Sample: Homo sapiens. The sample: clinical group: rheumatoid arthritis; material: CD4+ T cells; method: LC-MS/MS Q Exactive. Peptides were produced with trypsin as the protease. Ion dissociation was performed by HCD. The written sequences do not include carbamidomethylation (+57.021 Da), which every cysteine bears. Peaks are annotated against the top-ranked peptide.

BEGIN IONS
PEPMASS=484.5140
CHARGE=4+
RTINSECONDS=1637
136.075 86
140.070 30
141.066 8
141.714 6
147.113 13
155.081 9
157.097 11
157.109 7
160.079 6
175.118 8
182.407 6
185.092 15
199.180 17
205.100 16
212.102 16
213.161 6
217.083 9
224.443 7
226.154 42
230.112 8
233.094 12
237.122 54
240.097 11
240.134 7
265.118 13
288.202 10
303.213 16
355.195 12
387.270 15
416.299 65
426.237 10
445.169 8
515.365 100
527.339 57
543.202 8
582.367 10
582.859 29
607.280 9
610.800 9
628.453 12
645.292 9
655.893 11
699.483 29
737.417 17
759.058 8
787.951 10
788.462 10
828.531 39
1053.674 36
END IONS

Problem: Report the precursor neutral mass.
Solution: Applying (m/z − 1.00728) × 4 yields 1934.027 Da.

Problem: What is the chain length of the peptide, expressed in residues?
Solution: Peptide length = 16 residues.

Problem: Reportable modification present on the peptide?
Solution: No modifications to list.

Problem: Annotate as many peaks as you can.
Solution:
mz,ion
147.113,y1
303.213,y2
416.299,y3
515.365,y4
628.453,y5
699.483,y6
828.531,y7
1053.674,y9
527.339,y9++
655.893,y11++
737.417,y12++
787.951,y13++
230.112,b2
582.367,y10-H2O++
582.859,y10-NH3++
212.102,b2-H2O
445.169,b4-NH3
645.292,b11-H2O++
205.100,int TM-CO
213.161,int IV
226.154,int PK
233.094,int TM
237.122,int TY-CO
265.118,int TY
355.195,int PKE
426.237,int PKEA
136.075,Imm-Y

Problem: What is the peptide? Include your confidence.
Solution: QTMTYEQPKEAIVIRK
Confidence: near certain, 99%

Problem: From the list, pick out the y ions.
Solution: y1, y2, y3, y4, y5, y6, y7, y9, y11, y12 and y13.

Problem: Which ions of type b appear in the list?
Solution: b2.

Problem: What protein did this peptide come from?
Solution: Multimerin-1 (MMRN1, Q13201), residues 661 to 676.

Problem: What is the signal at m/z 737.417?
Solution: m/z: 737.417 | Ion: y12++ | Description: the last 12 residues (YEQPKEAIVIRK), charge 2+